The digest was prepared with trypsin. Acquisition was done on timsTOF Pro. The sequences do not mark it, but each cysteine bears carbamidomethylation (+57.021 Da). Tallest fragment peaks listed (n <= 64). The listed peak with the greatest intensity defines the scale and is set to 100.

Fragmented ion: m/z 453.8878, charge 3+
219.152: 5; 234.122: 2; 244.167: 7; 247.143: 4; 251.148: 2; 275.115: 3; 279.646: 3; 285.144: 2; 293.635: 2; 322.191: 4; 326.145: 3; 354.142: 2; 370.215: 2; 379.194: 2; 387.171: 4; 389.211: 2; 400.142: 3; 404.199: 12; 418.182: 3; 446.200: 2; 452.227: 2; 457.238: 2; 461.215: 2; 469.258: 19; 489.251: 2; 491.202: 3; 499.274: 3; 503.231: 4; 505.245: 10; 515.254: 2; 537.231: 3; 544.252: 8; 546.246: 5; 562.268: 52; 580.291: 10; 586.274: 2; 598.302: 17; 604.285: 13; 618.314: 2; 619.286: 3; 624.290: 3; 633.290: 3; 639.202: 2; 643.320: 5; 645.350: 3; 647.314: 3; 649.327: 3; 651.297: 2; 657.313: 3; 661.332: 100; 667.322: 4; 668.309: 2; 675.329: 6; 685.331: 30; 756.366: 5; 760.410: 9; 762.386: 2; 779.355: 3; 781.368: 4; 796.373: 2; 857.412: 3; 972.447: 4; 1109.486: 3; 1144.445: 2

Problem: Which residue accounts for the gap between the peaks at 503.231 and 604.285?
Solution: For a gap of 101.054, the match is threonine (T), with residue mass 101.048.

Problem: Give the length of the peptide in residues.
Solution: It has 11 residues.

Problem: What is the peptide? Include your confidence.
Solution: IHHDTASEFFR
Confidence in the match: confident

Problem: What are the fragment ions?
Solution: 251.148 -> b_2; 293.635 -> b_5-H2O^2; 322.191 -> y_2; 354.142 -> int(HDT); 446.200 -> b_8^2; 452.227 -> y_3-NH3; 469.258 -> y_3; 491.202 -> int(HHDT); 503.231 -> b_4; 546.246 -> y_9-H2O^2; 580.291 -> y_4-H2O; 586.274 -> b_5-H2O; 598.302 -> y_4; 604.285 -> b_5; 657.313 -> b_6-H2O; 667.322 -> y_5-H2O; 668.309 -> y_5-NH3; 675.329 -> b_6; 685.331 -> y_5; 756.366 -> y_6; 857.412 -> y_7; 972.447 -> y_8; 1109.486 -> y_9
Likely interfering peptide: FVVGTCPK, charge 2, m/z 454.24; its peaks: 244.167 -> y_2; 247.143 -> b_2; 404.199 -> y_3; 505.245 -> y_4; 562.268 -> y_5; 661.332 -> y_6